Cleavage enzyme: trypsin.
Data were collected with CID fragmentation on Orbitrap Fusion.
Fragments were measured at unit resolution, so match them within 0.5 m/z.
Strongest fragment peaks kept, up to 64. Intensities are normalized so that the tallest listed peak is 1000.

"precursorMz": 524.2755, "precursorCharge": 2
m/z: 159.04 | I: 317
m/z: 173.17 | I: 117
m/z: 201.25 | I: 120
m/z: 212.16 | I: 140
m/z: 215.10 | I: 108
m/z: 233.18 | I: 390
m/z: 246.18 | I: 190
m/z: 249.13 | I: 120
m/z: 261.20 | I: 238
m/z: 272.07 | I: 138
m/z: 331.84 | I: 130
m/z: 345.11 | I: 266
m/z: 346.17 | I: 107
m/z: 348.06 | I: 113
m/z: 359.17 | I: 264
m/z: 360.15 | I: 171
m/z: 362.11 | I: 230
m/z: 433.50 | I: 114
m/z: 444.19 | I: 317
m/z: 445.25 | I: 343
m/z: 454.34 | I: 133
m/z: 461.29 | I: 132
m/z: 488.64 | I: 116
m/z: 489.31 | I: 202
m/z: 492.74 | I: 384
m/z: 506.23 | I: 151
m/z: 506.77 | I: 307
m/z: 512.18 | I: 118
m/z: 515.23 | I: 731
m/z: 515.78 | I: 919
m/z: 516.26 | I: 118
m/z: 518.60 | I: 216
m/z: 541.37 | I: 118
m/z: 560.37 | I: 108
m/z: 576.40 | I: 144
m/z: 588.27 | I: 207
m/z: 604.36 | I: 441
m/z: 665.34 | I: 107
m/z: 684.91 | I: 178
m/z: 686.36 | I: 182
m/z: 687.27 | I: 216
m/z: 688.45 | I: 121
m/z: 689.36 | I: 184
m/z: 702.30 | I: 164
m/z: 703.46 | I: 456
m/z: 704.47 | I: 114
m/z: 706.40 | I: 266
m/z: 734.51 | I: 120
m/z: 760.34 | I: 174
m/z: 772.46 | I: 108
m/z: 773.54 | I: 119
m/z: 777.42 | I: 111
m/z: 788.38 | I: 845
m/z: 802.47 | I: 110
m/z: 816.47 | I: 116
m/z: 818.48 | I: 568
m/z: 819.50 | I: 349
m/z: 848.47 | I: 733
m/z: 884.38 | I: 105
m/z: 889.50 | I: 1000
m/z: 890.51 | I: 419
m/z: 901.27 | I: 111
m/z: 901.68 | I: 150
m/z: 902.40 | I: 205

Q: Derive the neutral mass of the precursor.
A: 1046.536 Da = 2 × (m/z − 1.00728).

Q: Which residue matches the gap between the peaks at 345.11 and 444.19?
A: Here the gap is 99.08, a match for valine (V) with its residue mass of 99.07.

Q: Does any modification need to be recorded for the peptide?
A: No.

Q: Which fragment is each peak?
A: b2 (159.04); b3-H2O (212.16); y2 (246.18); b4 (345.11); y3 (359.17); b5 (444.19); y8(2+) (445.25); p-H2O(2+) (515.23); y5 (604.36); y6-NH3 (686.36); b7 (689.36); y6 (703.46); y6+i (704.47); b8 (802.47); y7 (818.48); y7+i (819.50); b9-NH3 (884.38); y8 (889.50); y8+i (890.51)

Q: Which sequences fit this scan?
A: ASADVNMIVK (0.99)

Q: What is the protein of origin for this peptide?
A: Transcriptional regulatory protein (AB1Y20_017623, A0AB34JL21), residues 145 to 154.